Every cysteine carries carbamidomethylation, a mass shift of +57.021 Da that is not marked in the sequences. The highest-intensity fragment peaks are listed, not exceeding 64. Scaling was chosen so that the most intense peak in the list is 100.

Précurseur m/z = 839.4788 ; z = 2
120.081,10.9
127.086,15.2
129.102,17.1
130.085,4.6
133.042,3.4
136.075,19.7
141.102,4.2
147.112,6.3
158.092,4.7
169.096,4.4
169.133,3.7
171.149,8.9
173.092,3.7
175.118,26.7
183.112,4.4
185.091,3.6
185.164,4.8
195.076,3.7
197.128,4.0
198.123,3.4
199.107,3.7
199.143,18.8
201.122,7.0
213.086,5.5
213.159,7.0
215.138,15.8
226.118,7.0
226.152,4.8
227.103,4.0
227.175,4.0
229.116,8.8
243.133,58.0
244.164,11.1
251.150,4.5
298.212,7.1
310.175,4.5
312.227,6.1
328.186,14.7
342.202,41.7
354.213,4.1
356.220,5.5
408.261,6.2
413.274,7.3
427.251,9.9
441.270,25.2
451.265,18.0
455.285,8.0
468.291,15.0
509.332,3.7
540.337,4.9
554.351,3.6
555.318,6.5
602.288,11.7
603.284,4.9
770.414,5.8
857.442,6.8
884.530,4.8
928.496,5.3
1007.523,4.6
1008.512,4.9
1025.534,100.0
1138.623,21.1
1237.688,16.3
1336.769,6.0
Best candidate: IQ(+0.98)VVVLPASGASSPPVR, probability 0.98
Mods: deamidation on Q2 | Monoisotopic mass: 1676.9461 Da | Error: -1.8 ppm | Matched intensity: 71% | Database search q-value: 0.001 | Taxon: Vicugna pacos | Neutral mass: 1676.943 Da | Residues the ladder does not order: I1-Q2, P7-A8, G10-S12, P14-V16
Assignments:
175.118,y1
468.291,y4
555.318,y5
770.414,y8
857.442,y9
1025.534,y11
1138.623,y12
1237.688,y13
243.133,b2
342.202,b3
441.270,b4
540.337,b5
158.092,y1-NH3
354.213,y3-NH3
451.265,y4-NH3
1007.523,y11-H2O
1008.512,y11-NH3
215.138,a2
413.274,a4
141.102,int(PA-CO)
169.096,int(PA)
169.133,int(PV-CO)
171.149,int(VV-CO)
185.091,int(SP)
185.164,int(VL-CO)
197.128,int(PV)
199.143,int(VV)
201.122,int(Q(+0.98)V-CO)
213.159,int(VL)
229.116,int(Q(+0.98)V)
298.212,int(VVV)
312.227,int(VVL)
328.186,int(Q(+0.98)VV)
427.251,int(Q(+0.98)VVV)

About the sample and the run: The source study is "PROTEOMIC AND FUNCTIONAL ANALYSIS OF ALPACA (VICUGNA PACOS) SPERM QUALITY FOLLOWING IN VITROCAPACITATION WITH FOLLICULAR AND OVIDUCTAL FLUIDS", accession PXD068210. Source species: Vicugna pacos. The sample: material: follicular fluid; time: preovulatory (7-9 mm follicles). Digestion of the proteins employed trypsin. MS instrument: Q Exactive | fragmentation: HCD.